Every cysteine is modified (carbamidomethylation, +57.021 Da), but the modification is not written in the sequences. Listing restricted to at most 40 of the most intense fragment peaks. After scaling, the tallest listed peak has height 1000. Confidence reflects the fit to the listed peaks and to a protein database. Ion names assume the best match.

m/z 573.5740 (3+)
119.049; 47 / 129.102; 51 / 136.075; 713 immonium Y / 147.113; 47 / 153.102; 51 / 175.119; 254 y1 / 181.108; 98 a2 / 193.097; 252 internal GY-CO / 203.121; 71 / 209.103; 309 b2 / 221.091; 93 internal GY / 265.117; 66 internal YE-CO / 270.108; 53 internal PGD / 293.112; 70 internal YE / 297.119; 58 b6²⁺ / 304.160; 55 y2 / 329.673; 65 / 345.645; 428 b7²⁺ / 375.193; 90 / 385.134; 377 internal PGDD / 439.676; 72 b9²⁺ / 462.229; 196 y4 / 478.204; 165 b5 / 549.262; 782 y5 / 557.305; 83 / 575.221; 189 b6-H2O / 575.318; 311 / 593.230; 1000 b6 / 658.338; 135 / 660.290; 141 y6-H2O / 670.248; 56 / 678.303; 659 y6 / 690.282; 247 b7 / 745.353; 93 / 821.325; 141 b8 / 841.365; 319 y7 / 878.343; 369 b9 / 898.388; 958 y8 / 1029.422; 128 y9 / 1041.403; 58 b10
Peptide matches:
- HAPGDDPMGYESSAER (prob. 99%)
Monoisotopic mass: 1717.7002 Da
Precursor mass error: -0.0 ppm
Bonds covered: 11 of 15
Protein match: Ubiquitin-conjugating enzyme E2 G2 (UBE2G2, P60604)
Residues: 94-109
Organism: Homo sapiens
Precursor neutral mass: 1717.700 Da
Residues the ladder does not order: H1-A2, P3-D5, S13-A14

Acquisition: Organism: Homo sapiens. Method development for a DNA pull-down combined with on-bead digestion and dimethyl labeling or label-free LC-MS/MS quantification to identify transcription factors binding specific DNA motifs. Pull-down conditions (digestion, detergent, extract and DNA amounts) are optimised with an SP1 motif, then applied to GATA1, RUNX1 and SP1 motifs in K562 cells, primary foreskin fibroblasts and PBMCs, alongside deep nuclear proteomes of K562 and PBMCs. Recorded for this sample: strain: K562; treatment: none (nuclear proteome); extract: nuclear extract, FASP digest; method: label-free, SAX fractionation; fraction: SAX pH 4. Fragmentation was done with HCD.